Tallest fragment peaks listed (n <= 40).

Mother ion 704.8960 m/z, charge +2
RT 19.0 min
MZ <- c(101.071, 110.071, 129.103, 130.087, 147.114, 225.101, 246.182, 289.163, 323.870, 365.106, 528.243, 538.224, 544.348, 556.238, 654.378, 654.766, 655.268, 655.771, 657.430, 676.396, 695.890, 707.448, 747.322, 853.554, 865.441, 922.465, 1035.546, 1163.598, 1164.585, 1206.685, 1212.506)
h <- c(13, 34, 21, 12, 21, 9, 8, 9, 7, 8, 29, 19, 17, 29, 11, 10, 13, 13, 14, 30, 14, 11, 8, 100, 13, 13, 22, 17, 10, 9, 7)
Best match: TTESHPVIGLQVK (very strong, 99%)
Formula: C62H105N17O20; Monoisotopic mass: 1407.7722 Da; Mass error: +3.7 ppm; Share of listed intensity explained: 75%; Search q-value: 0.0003; Protein match: Formate dehydrogenase (NADP) alpha subunit (SAMN02745219_03250, A0A1M6LVE9); Position in protein: 21-33; Observed mass: 1407.777 Da; Cleavage: one end was not made by the enzyme; Order taken from the database: E3-H5, P6-V7
Annotated peaks: 147.11 (y1), 246.18 (y2), 544.35 (y5), 657.43 (y6), 853.55 (y8), 1206.69 (y11), 654.38 (y12²⁺), 556.24 (b5), 865.44 (b8), 922.47 (b9), 1035.55 (b10), 1163.60 (b11), 129.10 (y1-H2O), 130.09 (y1-NH3), 538.22 (b5-H2O), 528.24 (a5), 695.89 (precursor-H2O²⁺), 101.07 (immonium Q), 110.07 (immonium H)

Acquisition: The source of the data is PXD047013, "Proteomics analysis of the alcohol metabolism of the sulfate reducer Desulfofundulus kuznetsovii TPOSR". Sample origin: Desulfofundulus sp. TPOSR. Recorded for this sample: strain: TPOSR (DSM 110707); genome: GCF_011393055.1; material: cells; treatment: lactate (20 mM) as electron donor; time: mid-exponential phase. The peptides come from proteins digested with trypsin. Data were collected with HCD fragmentation on Orbitrap Exploris 480.